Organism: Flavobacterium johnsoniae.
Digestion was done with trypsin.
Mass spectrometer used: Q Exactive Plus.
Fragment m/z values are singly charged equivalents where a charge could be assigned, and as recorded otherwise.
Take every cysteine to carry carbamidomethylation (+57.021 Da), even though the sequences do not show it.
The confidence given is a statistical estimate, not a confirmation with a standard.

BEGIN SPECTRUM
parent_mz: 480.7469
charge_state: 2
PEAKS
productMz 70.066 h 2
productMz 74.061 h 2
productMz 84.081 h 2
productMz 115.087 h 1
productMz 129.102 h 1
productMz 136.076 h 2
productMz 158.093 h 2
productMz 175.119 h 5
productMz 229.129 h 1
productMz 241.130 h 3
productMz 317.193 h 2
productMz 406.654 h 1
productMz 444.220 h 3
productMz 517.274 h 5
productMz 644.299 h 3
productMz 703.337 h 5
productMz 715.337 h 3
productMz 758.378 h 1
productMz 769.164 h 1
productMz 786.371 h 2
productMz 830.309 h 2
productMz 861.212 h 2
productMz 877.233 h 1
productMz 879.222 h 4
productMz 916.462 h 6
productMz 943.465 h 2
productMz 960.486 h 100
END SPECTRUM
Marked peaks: a1+ (74.061) | y1-NH3+ (158.093) | y1+ (175.119) | y2-NH3+ (229.129) | b2-NH3+ (241.130) | y3+ (317.193) | b4+ (444.220) | y5+ (517.274) | b6+ (644.299) | y7+ (703.337) | b7+ (715.337) | a8+ (758.378) | b8+ (786.371) | parent+ (960.486)
Sequences that fit:
  TRADAEAAR [0.99]
PTMs: none
Theoretical neutral mass: 959.4785 Da
Precursor mass error: +0.8 ppm
Cleavages seen: 5 of 8
Measured neutral mass: 959.479 Da